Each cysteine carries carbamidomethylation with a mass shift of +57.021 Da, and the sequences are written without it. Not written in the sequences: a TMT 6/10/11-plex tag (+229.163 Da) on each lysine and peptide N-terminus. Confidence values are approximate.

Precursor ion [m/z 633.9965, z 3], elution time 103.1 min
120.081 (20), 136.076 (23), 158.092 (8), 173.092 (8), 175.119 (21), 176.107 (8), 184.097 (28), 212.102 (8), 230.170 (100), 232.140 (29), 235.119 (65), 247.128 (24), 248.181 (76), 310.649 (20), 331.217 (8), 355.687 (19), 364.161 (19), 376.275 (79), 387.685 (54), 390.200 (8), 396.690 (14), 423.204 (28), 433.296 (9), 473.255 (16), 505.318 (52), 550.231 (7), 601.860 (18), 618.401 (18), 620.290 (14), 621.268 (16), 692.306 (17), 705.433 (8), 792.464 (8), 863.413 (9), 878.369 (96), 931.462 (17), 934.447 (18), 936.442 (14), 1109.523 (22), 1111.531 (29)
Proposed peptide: NEM(+15.99)ATAASSSSLEK
Confidence: 99%
Elemental formula: C72[13C]8H136N18[15N]2O30S; Cleavages seen: 9 of 13; Observed mass: 1898.968 Da; Peptide ends: one end was not made by the enzyme; Order not fixed by the main ion series: N1-E2, A4-A6
Annotated peaks:
230.170  intact tag
376.275  y1
505.318  y2
934.447  b7
618.401  y3
473.255  b2
620.290  b3
863.413  b6
792.464  y5
705.433  y4

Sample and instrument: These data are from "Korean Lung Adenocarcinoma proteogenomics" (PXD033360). This sample is of Homo sapiens origin. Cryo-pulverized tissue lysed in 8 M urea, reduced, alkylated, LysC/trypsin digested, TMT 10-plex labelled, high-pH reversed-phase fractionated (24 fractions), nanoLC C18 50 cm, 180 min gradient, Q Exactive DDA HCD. Experimental condition: material: lung tissue; clinical group: never-smoker lung adenocarcinoma without EGFR or ALK alteration; extract: tryptic peptides, high-pH reversed-phase fraction, global proteome; fraction: 22. The sample was digested using trypsin. Measured on Q Exactive (HCD).